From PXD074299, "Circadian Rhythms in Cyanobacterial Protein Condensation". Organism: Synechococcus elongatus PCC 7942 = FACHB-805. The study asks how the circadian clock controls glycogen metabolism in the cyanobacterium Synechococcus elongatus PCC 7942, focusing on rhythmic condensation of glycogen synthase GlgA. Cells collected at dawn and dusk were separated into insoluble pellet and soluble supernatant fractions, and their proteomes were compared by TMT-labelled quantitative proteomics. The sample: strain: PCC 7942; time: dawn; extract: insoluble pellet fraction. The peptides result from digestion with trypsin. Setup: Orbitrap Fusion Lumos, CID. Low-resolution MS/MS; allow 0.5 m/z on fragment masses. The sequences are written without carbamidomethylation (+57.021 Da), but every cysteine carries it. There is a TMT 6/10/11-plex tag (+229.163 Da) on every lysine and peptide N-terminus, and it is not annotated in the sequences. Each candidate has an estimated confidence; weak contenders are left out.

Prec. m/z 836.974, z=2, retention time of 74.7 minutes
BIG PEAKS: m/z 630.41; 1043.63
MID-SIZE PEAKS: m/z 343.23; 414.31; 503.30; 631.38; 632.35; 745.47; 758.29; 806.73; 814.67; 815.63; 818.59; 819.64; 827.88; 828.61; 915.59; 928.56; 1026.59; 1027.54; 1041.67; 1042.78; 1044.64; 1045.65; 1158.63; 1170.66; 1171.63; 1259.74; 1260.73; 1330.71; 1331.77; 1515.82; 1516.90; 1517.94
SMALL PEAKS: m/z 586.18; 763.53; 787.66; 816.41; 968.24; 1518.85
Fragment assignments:
503.30 → y4
632.35 → y5
745.47 → y6
915.59 → y8
1043.63 → y9
1158.63 → y10
1259.74 → y11
1330.71 → y12
343.23 → b1
414.31 → b2
630.41 → b4
758.29 → b5
928.56 → b7
1041.67 → b8
1170.66 → b9
1026.59 → y9-NH3
827.88 → p-H2O^2
631.38 → b4 M+1
1027.54 → y9-NH3 M+1
1042.78 → b8 M+1
1044.64 → y9 M+1
1171.63 → b9 M+1
1260.73 → y11 M+1
1331.77 → y12 M+1
Candidates, best first:
  LATDQGLLEISQR (near certain, 99%)
Mods: only the fixed ones | Monoisotopic mass: 1671.9358 Da | Intensity explained: 72% | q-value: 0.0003 | Precursor neutral mass: 1671.933 Da